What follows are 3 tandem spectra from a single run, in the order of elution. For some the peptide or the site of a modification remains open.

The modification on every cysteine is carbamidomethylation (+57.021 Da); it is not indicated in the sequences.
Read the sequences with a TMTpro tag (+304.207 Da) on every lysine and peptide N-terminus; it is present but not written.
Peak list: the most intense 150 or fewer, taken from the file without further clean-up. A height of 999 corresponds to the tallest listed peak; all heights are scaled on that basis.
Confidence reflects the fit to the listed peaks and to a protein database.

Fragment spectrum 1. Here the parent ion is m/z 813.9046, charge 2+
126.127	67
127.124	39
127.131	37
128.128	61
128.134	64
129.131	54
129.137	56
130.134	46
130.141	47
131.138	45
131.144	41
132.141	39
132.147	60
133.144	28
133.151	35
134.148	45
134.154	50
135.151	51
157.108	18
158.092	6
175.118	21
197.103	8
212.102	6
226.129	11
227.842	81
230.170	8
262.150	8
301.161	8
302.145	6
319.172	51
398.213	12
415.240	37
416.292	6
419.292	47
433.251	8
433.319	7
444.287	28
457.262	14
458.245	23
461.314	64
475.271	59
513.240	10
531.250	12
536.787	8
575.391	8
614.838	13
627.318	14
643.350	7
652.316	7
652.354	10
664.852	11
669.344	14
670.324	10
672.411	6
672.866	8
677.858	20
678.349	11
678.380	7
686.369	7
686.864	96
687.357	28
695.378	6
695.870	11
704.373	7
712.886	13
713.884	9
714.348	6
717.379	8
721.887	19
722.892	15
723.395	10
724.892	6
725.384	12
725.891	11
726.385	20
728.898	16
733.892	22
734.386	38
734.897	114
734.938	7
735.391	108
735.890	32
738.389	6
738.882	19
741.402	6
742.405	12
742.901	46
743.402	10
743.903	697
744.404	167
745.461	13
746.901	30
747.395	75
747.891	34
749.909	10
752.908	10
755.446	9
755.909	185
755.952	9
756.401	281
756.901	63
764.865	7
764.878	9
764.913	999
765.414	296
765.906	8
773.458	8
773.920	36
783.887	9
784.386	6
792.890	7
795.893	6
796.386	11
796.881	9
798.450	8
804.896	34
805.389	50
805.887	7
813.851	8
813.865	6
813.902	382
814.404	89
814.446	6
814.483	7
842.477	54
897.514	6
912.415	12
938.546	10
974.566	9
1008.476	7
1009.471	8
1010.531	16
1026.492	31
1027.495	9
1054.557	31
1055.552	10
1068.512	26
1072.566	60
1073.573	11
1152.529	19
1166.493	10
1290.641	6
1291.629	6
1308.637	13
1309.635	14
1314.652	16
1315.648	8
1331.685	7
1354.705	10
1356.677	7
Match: RPNTS[Phospho]PDRGSR
Conf.: 90%
Lower-ranked matches: RPNT[Phospho]SPDRGSR 5%
The peaks do not settle the modification site.
Fragment matches (best match):
126.127,tag reporter
127.124,tag reporter
127.131,tag reporter
128.128,tag reporter
128.134,tag reporter
129.131,tag reporter
129.137,tag reporter
130.134,tag reporter
130.141,tag reporter
131.138,tag reporter
131.144,tag reporter
132.141,tag reporter
132.147,tag reporter
133.144,tag reporter
133.151,tag reporter
134.148,tag reporter
134.154,tag reporter
135.151,tag reporter
157.108,y1-18
158.092,y1-17
175.118,y1
212.102,int PN
262.150,y2
301.161,y3-18
302.145,y3-17
319.172,y3
433.319,a1
457.262,y4-18
458.245,y4-17
461.314,b1
475.271,y4
513.240,int PDRGS
669.344,y6-18
670.324,y6-17
672.411,b3
677.858,b10-98^2
745.461,a4
755.446,b4-18
764.913,parent-98^2
765.414,parent-98^2 iso1
773.458,b4
804.896,parent-18^2
805.389,parent-17^2
805.887,parent-17^2 iso1
813.902,parent^2
814.404,parent^2 iso1
842.477,b5-98
1054.557,b7-98
1055.552,b7-98 iso1
1068.512,y10-98
1152.529,b7
1166.493,y10
1308.637,b8
1309.635,b8 iso1
1354.705,b10-98

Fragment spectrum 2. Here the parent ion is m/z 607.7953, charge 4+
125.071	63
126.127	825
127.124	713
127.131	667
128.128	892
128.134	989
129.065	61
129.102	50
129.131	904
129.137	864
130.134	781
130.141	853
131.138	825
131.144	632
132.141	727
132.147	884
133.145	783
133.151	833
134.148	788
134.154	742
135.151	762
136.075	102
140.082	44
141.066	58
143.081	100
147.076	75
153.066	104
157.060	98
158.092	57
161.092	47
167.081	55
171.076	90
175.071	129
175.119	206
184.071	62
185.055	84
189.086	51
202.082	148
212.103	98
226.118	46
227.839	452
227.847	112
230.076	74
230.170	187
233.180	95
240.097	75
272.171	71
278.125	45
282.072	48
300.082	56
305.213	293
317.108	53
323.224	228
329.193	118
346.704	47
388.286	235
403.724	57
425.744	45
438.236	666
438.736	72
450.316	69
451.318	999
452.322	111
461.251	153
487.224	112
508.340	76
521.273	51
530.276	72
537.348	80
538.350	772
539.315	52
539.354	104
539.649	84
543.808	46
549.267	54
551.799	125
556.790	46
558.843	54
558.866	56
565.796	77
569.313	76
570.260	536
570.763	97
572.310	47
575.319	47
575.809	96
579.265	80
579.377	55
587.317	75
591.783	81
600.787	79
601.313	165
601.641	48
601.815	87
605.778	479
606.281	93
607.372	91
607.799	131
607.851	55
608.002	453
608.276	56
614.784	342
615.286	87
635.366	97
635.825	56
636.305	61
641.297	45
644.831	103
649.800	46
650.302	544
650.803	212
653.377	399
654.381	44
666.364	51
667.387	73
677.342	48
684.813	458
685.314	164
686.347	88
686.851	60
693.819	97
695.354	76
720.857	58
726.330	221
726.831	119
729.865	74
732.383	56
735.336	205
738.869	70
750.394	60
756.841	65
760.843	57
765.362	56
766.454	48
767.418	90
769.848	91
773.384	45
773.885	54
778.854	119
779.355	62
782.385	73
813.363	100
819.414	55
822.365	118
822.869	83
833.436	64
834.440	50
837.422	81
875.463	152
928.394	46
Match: SSGRNS[Phospho]PSAASTSSNDSK
Conf.: 95%
Lower-ranked matches: none in contention
Fragment matches:
126.127,tag reporter
127.124,tag reporter
127.131,tag reporter
128.128,tag reporter
128.134,tag reporter
129.131,tag reporter
129.137,tag reporter
130.134,tag reporter
130.141,tag reporter
131.138,tag reporter
131.144,tag reporter
132.141,tag reporter
132.147,tag reporter
133.145,tag reporter
133.151,tag reporter
134.148,tag reporter
134.154,tag reporter
135.151,tag reporter
143.081,int AA
147.076,int SS-28
157.060,int SS-18
161.092,int ST-28
171.076,int ST-18
175.071,int SS
184.071,int SN-18
189.086,int ST
202.082,int SN
230.076,int ND
305.213,intact tag
317.108,int SND
346.704,b4^2
403.724,b5^2
438.236,b6-98^2
438.736,b6-98^2 iso1
451.318,y1
452.322,y1 iso1
487.224,b6^2
530.276,b8-98^2
538.350,y2
539.354,y2 iso1
565.796,b9-98^2
570.260,b8-18^2
570.763,b8-18^2 iso1
579.265,b8^2
601.313,b10-98^2
601.815,b10-98^2 iso1
605.778,b9-18^2
606.281,b9-18^2 iso1
614.784,b9^2
615.286,b9^2 iso1
635.366,y3-18
641.297,b10-18^2
644.831,b11-98^2
650.302,b10^2
650.803,b10^2 iso1
653.377,y3
654.381,y3 iso1
684.813,b11-18^2
685.314,b11-18^2 iso1
693.819,b11^2
695.354,b12-98^2
735.336,b12-18^2
738.869,b13-98^2
750.394,y4-17
767.418,y4
778.854,b13-18^2
779.355,b13-18^2 iso1
782.385,b14-98^2
822.365,b14-18^2
822.869,b14-18^2 iso1
837.422,y5-17
875.463,b6-98

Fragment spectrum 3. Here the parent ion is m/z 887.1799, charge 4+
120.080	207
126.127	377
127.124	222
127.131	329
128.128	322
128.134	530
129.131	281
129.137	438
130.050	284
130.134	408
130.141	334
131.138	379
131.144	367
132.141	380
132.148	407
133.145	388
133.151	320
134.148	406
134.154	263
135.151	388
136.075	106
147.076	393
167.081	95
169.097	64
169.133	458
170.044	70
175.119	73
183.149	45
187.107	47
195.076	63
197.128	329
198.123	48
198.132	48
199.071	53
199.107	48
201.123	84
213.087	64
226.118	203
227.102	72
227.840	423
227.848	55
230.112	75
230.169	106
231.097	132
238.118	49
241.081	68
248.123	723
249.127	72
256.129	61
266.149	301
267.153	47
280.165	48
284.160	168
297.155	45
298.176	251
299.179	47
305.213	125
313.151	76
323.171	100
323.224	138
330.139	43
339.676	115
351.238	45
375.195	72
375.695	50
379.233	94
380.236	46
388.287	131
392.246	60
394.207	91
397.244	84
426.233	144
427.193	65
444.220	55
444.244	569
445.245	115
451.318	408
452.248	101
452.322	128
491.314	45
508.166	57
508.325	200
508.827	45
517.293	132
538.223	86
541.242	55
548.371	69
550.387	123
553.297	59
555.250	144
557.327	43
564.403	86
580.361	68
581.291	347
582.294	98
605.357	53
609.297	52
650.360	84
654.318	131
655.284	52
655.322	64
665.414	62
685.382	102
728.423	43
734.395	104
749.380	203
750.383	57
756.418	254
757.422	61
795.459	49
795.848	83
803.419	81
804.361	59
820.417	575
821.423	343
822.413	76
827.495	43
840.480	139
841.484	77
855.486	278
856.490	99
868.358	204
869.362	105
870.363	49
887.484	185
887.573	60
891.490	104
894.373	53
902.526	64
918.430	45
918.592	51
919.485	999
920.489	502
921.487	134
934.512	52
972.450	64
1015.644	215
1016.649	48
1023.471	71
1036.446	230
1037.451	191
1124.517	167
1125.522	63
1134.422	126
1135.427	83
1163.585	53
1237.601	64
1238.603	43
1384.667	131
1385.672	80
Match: M[Oxidation]EPAAVPPQAM[Oxidation]NSGS[Phospho]PAPQSNQVPVSLPVTQ
Conf.: 60%
Lower-ranked matches: M[Oxidation]EPAAVPPQAM[Oxidation]NSGSPAPQS[Phospho]NQVPVSLPVTQ 15%; M[Oxidation]EPAAVPPQAM[Oxidation]NS[Phospho]GSPAPQSNQVPVSLPVTQ 15%
The peaks do not settle the modification site.
Fragment matches (best match):
126.127,tag reporter
127.124,tag reporter
127.131,tag reporter
128.128,tag reporter
128.134,tag reporter
129.131,tag reporter
129.137,tag reporter
130.134,tag reporter
130.141,tag reporter
131.138,tag reporter
131.144,tag reporter
132.141,tag reporter
132.148,tag reporter
133.145,tag reporter
133.151,tag reporter
134.148,tag reporter
134.154,tag reporter
135.151,tag reporter
147.076,y1
230.112,y2-18
231.097,y2-17
248.123,y2
249.127,y2 iso1
266.149,int PAP
267.153,int PAP iso1
280.165,int SLP-18
284.160,int PVS
297.155,int PQA
298.176,int SLP
299.179,int SLP iso1
305.213,intact tag
313.151,int PQS
323.171,int PPQ
330.139,int QSN
394.207,int PPQA
397.244,int PVSL
426.233,y4-18
427.193,int PQSN
444.244,y4
445.245,y4 iso1
452.248,b1
517.293,b2-64
541.242,int PPQAM[Oxidation]
553.297,a2
555.250,int PQSNQ
557.327,y5
581.291,b2
582.294,b2 iso1
654.318,int PQSNQV
655.284,int PPQAM[Oxidation]N
655.322,int PQSNQV iso1
685.382,b4-64
749.380,b4
750.383,b4 iso1
756.418,b5-64
757.422,b5-64 iso1
820.417,b5
821.423,b5 iso1
840.480,y8
841.484,y8 iso1
855.486,b6-64
856.490,b6-64 iso1
891.490,a6
919.485,b6
920.489,b6 iso1
921.487,b6 iso2

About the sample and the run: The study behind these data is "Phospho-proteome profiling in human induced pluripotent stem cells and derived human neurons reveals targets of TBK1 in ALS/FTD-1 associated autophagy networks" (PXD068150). Sample origin: Homo sapiens. Sample details: method: TMTpro 18-plex, Orbitrap HCD MS2. Protein digestion was performed with trypsin. Spectra were acquired by HCD fragmentation.